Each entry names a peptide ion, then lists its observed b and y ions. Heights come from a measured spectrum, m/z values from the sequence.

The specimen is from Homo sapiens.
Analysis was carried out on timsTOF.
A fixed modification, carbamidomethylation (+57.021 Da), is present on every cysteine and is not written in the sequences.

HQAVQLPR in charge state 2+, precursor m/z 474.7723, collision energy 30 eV
• mz 266.125 intensity 17 b2
• mz 272.172 intensity 40 y2
• mz 337.162 intensity 42 b3
• mz 385.256 intensity 16 y3
• mz 436.230 intensity 18 b4
• mz 513.314 intensity 42 y4
• mz 564.289 intensity 44 b5
• mz 612.383 intensity 60 y5
• mz 677.373 intensity 7 b6
• mz 683.420 intensity 100 y6
• mz 811.478 intensity 76 y7

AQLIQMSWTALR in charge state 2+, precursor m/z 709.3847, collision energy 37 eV
• mz 313.187 intensity 60 b3
• mz 426.271 intensity 45 b4
• mz 733.399 intensity 21 y6
• mz 772.402 intensity 44 b7
• mz 864.440 intensity 34 y7
• mz 992.498 intensity 100 y8
• mz 1218.666 intensity 28 y10

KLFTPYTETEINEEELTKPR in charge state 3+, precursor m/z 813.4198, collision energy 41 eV
• mz 272.172 intensity 57 y2
• mz 490.302 intensity 36 b4
• mz 501.267 intensity 34 y8(2+)
• mz 501.314 intensity 100 y4
• mz 541.282 intensity 32 b9(2+)
• mz 605.803 intensity 62 b10(2+)
• mz 614.398 intensity 41 y5
• mz 614.830 intensity 45 y10(2+)
• mz 662.345 intensity 45 b11(2+)
• mz 729.875 intensity 45 y12(2+)
• mz 743.441 intensity 35 y6
• mz 750.419 intensity 36 b6
• mz 783.888 intensity 32 b13(2+)
• mz 844.921 intensity 45 y14(2+)
• mz 851.466 intensity 23 b7
• mz 872.484 intensity 45 y7
• mz 926.452 intensity 39 y15(2+)
• mz 974.979 intensity 41 y16(2+)
• mz 980.509 intensity 13 b8
• mz 1001.526 intensity 22 y8
• mz 1025.502 intensity 48 y17(2+)
• mz 1081.556 intensity 5 b9
• mz 1099.037 intensity 27 y18(2+)
• mz 1115.569 intensity 14 y9
• mz 1155.579 intensity 13 y19(2+)
• mz 1210.599 intensity 42 b10
• mz 1228.653 intensity 29 y10
• mz 1323.683 intensity 37 b11

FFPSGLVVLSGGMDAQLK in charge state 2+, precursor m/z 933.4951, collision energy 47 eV
• mz 392.197 intensity 41 b3
• mz 459.293 intensity 46 y4
• mz 536.250 intensity 40 b5
• mz 574.320 intensity 36 y5
• mz 649.334 intensity 51 b6
• mz 705.360 intensity 58 y6
• mz 748.403 intensity 24 b7
• mz 762.381 intensity 48 y7
• mz 819.403 intensity 54 y8
• mz 847.471 intensity 32 b8
• mz 906.435 intensity 100 y9
• mz 960.555 intensity 40 b9
• mz 1019.519 intensity 47 y10
• mz 1118.587 intensity 16 y11
• mz 1330.740 intensity 64 y13